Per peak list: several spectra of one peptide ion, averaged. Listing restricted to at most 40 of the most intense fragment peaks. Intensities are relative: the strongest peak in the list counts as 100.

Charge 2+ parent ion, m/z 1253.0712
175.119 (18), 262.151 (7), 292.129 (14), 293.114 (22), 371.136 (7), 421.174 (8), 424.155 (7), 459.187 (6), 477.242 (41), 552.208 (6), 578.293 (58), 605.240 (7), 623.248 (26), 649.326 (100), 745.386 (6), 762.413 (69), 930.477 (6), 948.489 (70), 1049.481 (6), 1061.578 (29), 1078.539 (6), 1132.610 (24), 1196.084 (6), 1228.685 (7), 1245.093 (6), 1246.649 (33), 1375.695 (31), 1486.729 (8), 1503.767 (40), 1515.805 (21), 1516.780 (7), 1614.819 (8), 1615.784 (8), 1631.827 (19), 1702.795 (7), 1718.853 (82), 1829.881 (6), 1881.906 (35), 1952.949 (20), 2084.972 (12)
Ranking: {"GAYEMAYSQ[Deamidated]QENALWLATSQSR": "90%", "GAYEMAYSQQ[Deamidated]ENALWLATSQSR": "5%"}
These differ only in where the modification sits.
Modified residues: deamidation on Q9 | Formula: C108H161N29O38S | Share of listed intensity explained: 73% | Bond coverage: 16 of 21 | Protein match: Uncharacterized protein YncE (yncE, P76116) | Location: 42-63 | Species: Escherichia coli | Residues whose order the peaks leave open: G1-Y3, Y7-Q9, S19-Q20
Peak assignments (top candidate): 175.119 [y1 +R] | 262.151 [y2 +S] | 477.242 [y4 +SQ] | 578.293 [y5 +T] | 649.326 [y6 +A] | 762.413 [y7 +L] | 948.489 [y8 +W] | 1061.578 [y9 +L] | 1132.610 [y10 +A] | 1246.649 [y11 +N] | 1375.695 [y12 +E] | 1503.767 [y13 +Q] | 2084.972 [y18] | 292.129 [b3 +GAY] | 421.174 [b4 +E] | 552.208 [b5 +M] | 623.248 [b6 +A] | 745.386 [y7-NH3] | 930.477 [y8-H2O] | 1486.729 [y13-NH3] | 1615.784 [y14-NH3] | 1702.795 [y15-NH3] | 605.240 [b6-H2O] | 293.114 [int(YE)] | 424.155 [int(YEM)]

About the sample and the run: The sample was prepared from Escherichia coli. Spectra were acquired by HCD fragmentation.